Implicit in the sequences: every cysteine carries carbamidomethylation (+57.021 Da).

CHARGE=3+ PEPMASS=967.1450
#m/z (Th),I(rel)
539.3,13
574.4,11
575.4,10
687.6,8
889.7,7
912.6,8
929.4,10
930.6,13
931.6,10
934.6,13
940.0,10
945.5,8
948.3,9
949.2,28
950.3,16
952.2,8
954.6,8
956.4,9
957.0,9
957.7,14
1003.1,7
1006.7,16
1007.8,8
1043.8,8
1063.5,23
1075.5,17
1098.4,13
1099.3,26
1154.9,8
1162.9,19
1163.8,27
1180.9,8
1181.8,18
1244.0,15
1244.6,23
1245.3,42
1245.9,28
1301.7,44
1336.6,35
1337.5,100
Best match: VKALYEALDLQSAFFKYEEDSYNR
Estimated confidence: strong, 90%
Chemical formula: C133H195N31O42
Monoisotopic mass: 2898.4076 Da
Mass error: +1.9 ppm
Explained intensity: 28%
Bond coverage: 8 of 23
Species: Mus musculus
Precursor neutral mass: 2898.413 Da
Order not fixed by the main ion series: V1-K2, A3-Y5, E6-A7, L10-K16, E18-D20, S21-R24
Explained peaks: y4 at 539.3; b6-17 at 687.6; y7 at 912.6; y15-18^2 at 940.0; y15^2 at 949.2; y16^2 at 1006.7; y17^2 at 1063.5; y8 at 1075.5; y19^2 at 1162.9; y20^2 or b11 at 1244.6; y22^2 at 1336.6

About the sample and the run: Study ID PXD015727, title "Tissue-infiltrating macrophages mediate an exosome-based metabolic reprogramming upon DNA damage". The sample under study is from Mus musculus. The peptides come from proteins digested with trypsin. Acquisition was done on LTQ Orbitrap. Fragment tolerance: 0.5 m/z.